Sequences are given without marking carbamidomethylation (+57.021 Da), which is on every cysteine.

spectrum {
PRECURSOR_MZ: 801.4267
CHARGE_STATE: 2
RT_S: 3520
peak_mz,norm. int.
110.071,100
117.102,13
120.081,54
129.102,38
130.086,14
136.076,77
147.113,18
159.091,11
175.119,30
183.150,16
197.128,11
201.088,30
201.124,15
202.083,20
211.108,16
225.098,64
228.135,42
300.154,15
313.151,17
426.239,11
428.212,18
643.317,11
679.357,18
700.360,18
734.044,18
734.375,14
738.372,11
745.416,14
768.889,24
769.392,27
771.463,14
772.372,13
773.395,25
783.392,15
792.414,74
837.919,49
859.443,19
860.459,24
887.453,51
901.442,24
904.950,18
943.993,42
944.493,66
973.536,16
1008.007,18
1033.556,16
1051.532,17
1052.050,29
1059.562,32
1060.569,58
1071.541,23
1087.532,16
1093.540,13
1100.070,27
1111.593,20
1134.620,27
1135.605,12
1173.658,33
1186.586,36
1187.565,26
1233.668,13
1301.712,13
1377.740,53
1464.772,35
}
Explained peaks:
  175.119 y_1
  771.463 y_7
  1033.556 y_9
  1134.620 y_10
  1233.668 y_11
  1377.740 y_13
  1464.772 y_14
  225.098 b_2
  1186.586 b_11
  792.414 parent-H2O^2
  110.071 Imm-H
  120.081 Imm-F
Peptide: HSGSVTFDEILGIAR, probability 0.90
Mods: none; Monoisotopic mass: 1600.8209 Da; Precursor error: +11.2 ppm; Matched intensity: 29%; Bonds covered: 8 of 14; Precursor neutral mass: 1600.839 Da

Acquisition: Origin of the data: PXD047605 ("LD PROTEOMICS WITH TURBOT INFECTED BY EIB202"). The sample was obtained from Scophthalmus maximus. Sample details: material: liver lipid droplets; time: 48 hours post-injection; treatment: PBS injection (control). The digestion used trypsin. Recorded with HCD fragmentation (instrument: Q Exactive HF).